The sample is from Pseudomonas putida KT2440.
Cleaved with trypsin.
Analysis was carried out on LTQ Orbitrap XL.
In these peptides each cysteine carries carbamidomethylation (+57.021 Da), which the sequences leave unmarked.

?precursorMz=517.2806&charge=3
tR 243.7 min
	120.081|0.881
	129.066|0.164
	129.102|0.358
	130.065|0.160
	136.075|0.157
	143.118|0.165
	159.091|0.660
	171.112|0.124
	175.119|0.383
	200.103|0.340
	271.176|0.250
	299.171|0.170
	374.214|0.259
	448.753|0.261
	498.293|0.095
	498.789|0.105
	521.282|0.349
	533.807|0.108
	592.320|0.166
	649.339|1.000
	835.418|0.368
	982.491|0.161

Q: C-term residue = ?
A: It is arginine (R).

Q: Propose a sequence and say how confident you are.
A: GAAVLGVFWGAFAQR - 99%

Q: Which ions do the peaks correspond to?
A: y1 = 175.119; y3 = 374.214; y4 = 521.282; y5 = 592.320; y6 = 649.339; y7 = 835.418; y8 = 982.491; b2 = 129.066; b3 = 200.103; b4 = 299.171; a4 = 271.176; int. AV-CO = 143.118; int. AV = 171.112; imm. F = 120.081; imm. W = 159.091

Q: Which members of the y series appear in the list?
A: y1, y3, y4, y5, y6, y7 and y8.

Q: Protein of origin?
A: Alcohol dehydrogenase, zinc-containing (PP_5210, Q88CH1), residues 256 to 270.